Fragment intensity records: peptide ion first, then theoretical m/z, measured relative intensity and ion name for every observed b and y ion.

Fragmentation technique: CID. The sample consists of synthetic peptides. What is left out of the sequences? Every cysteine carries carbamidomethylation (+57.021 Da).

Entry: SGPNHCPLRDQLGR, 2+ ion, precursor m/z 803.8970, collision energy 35
232.140   1 [y2], 242.114   1 [b3], 345.224   3 [y3], 356.156   1 [b4], 375.653   1 [b7(2+)], 429.251   1 [y7(2+)],
432.195   1 [b8(2+)], 473.283   60 [y4], 493.215   11 [b5], 510.246   5 [b9(2+)], 557.793   4 [y9(2+)], 567.759   2 [b10(2+)],
588.310   13 [y5], 626.322   15 [y10(2+)], 631.788   8 [b11(2+)], 653.246   22 [b6], 683.344   1 [y11(2+)], 688.330   8 [b12(2+)],
716.841   6 [b13(2+)], 731.870   8 [y12(2+)], 744.411   2 [y6], 750.299   2 [b7], 760.381   7 [y13(2+)], 857.495   1 [y7],
863.383   3 [b8], 954.548   6 [y8], 1019.484   9 [b9], 1114.579   2 [y9], 1134.511   100 [b10], 1251.637   1 [y10],
1262.569   4 [b11], 1365.680   1 [y11], 1375.654   2 [b12], 1432.675   10 [b13]

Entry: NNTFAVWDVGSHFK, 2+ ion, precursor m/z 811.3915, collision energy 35
229.093   1 [b2], 294.181   3 [y2], 330.141   7 [b3], 395.198   1 [y7(2+)], 431.240   6 [y3], 477.209   3 [b4],
488.238   3 [y8(2+)], 518.272   9 [y4], 548.246   12 [b5], 573.291   3 [y10(2+)], 575.294   26 [y5], 646.825   5 [y11(2+)],
647.315   14 [b6], 674.362   32 [y6], 697.349   21 [y12(2+)], 738.339   2 [b13(2+)], 754.370   10 [y13(2+)], 789.389   47 [y7],
833.394   5 [b7], 948.421   8 [b8], 975.468   100 [y8], 1047.489   4 [b9], 1074.537   43 [y9], 1104.511   4 [b10],
1145.574   47 [y10], 1191.543   1 [b11], 1292.642   28 [y11], 1328.602   5 [b12], 1393.690   8 [y12], 1475.670   6 [b13]

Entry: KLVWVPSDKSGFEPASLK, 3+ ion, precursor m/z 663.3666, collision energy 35
242.186   4 [b2], 258.163   3 [y5(2+)], 260.197   2 [y2], 341.255   8 [b3], 347.229   2 [y3], 362.231   1 [b6(2+)],
396.219   1 [y7(2+)], 418.266   1 [y4], 424.729   1 [y8(2+)], 463.261   1 [b8(2+)], 468.245   3 [y9(2+)], 515.319   25 [y5],
527.308   16 [b9(2+)], 527.334   16 [b4], 532.293   9 [y10(2+)], 570.824   8 [b10(2+)], 589.806   4 [y11(2+)], 599.335   4 [b11(2+)],
626.402   42 [b5], 633.322   3 [y12(2+)], 644.361   12 [y6], 672.869   12 [b12(2+)], 681.849   56 [y13(2+)], 723.455   3 [b6],
731.383   36 [y14(2+)], 737.390   5 [b13(2+)], 785.917   1 [b14(2+)], 791.430   8 [y7], 810.487   3 [b7], 821.435   2 [b15(2+)],
824.422   58 [y15(2+)], 848.451   33 [y8], 864.951   9 [b16(2+)], 873.957   100 [y16(2+)], 921.493   7 [b17(2+)], 925.514   12 [b8],
930.499   94 [y17(2+)], 935.483   40 [y9], 1053.609   7 [b9], 1063.578   4 [y10], 1178.605   1 [y11], 1197.663   1 [b11],
1265.637   1 [y12], 1344.731   1 [b12], 1362.690   13 [y13], 1461.758   1 [y14], 1473.774   1 [b13]